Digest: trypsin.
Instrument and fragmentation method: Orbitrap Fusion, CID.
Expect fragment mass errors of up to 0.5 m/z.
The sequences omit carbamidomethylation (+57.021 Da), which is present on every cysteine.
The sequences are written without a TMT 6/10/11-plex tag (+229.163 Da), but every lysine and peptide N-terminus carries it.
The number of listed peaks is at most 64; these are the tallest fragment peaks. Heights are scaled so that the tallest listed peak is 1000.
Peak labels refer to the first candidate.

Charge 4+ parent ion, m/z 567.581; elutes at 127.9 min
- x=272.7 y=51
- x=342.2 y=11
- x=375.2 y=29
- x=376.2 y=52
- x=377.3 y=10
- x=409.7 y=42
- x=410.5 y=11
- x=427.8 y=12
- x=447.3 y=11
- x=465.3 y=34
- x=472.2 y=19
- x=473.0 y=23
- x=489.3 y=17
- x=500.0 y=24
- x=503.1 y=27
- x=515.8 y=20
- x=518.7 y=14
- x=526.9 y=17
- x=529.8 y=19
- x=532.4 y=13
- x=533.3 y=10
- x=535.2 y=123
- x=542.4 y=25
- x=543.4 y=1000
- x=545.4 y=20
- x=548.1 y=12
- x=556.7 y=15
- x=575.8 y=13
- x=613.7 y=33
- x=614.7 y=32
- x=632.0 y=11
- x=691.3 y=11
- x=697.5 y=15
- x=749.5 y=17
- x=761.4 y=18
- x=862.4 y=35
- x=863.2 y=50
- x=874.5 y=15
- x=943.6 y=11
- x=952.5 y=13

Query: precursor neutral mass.
That works out to 2266.295 Da: (m/z − 1.00728) × 4.

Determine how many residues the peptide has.
It contains 14 residues.

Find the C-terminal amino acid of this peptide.
Lysine, i.e. K.

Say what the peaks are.
376.2 y1 +K
272.7 y3^2 +PA
613.7 y7^2
409.7 y7^3
465.3 y8^3 +S[Phospho]
503.1 y9^3 +L
543.4 prec-H3PO4^4
377.3 y1 iso1

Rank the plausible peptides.
PSLYALS[Phospho]PVKEPAK (prob. 0.99)

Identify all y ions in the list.
y1, y3, y7, y8 and y9.

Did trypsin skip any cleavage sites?
1 skipped, after K10.